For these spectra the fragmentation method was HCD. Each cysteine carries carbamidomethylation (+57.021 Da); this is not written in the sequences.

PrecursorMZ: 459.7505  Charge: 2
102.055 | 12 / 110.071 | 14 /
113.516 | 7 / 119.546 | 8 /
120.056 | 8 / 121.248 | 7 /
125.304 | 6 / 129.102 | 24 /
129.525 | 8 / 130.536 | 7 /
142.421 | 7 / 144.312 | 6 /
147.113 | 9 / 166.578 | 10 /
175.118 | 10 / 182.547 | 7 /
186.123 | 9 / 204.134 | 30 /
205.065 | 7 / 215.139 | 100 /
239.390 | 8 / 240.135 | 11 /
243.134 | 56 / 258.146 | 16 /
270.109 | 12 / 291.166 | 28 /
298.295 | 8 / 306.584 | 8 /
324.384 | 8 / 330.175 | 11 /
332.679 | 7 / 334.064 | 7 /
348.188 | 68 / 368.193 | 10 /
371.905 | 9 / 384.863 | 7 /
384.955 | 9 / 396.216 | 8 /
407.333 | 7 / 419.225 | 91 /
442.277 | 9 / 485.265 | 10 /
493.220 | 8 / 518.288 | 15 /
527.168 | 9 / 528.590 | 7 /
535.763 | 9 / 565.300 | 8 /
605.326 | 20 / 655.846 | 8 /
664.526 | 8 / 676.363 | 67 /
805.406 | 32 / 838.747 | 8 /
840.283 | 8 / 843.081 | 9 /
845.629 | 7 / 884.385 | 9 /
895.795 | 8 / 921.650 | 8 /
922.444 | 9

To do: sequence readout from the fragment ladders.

For the precursor at m/z 459.7505 in charge state 2+, the neutral mass is 917.486 Da.

y series, C-terminal residue first, counted from water plus a proton (19.018):
y1 147.113: +128.095 = K
y2 204.134: +57.021 = G
y3 291.166: +87.032 = S
y4 348.188: +57.022 = G
y5 419.225: +71.037 = A
y6 518.288: +99.063 = V
y7 605.326: +87.038 = S
y8 676.363: +71.037 = A
y9 805.406: +129.043 = E
Delta (MH+ - last y): 113.09 = L/I

Spectrum assigned to IEASVAGSGK (calc. 917.482 Da). The mass differences alone cannot distinguish L from I.

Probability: 99%
Ion assignments:
mz,ion
102.055,imm(E)
129.102,y1-H2O
147.113,y1
186.123,y2-H2O
204.134,y2
215.139,a2
240.135,int ASV-H2O
243.134,b2
258.146,int ASV
291.166,y3
330.175,y4-H2O
348.188,y4
419.225,y5
518.288,y6
605.326,y7
676.363,y8
805.406,y9